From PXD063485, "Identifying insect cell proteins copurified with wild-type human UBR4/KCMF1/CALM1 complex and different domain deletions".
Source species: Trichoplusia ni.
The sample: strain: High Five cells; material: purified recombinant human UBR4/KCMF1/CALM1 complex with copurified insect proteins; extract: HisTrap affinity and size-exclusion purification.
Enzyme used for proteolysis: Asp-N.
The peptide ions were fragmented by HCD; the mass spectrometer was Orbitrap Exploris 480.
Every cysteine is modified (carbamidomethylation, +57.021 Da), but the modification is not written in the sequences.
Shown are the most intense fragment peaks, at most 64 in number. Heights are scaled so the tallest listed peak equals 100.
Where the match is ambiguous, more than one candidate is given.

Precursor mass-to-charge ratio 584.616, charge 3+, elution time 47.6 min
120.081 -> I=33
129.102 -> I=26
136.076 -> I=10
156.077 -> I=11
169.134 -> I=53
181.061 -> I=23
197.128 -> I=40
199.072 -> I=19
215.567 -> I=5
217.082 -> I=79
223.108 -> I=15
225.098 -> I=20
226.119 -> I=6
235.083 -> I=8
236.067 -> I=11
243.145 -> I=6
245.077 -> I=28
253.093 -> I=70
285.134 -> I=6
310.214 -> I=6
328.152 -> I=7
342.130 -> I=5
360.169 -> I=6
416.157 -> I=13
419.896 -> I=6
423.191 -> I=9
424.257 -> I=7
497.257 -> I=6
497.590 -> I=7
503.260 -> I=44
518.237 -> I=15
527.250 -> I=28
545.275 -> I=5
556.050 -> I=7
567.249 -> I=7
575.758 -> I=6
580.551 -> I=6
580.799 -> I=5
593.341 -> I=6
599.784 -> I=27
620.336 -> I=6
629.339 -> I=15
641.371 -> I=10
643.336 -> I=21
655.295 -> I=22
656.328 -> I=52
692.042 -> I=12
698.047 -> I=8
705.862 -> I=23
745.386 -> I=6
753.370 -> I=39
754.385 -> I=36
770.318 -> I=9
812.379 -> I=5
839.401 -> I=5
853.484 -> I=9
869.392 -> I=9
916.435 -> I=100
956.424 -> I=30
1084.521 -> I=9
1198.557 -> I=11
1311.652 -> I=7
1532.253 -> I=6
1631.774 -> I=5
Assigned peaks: y2 (223.108), y3 (360.169), y5 (518.237), y6 (655.295), y6^2+ (328.152), y7 (770.318), y8 (869.392), y9 (956.424), y10 (1084.521), y11 (1198.557), y11^2+ (599.784), y12 (1311.652), y12^2+ (656.328), y13^2+ (705.862), y14^2+ (754.385), y14^3+ (503.260), b2 (245.077), b3 (342.130), y14-18^2+ (745.386), b4-18 (423.191), a2 (217.082), int(PVI) (310.214), int(PVIN) (424.257), Imm-F (120.081)
Sequence: DEPVINKSVDHGTHFG
Chance of being right: 99%
Not ruled out: -
Share of listed intensity explained: 43%; Protein: BAG domain-containing protein Samui isoform X1 (LOC113494748, A0A7E5VL35); Protein's organism: Trichoplusia ni; Observed mass: 1750.826 Da; Residues whose order the peaks leave open: D1-E2, G12-T13, F15-G16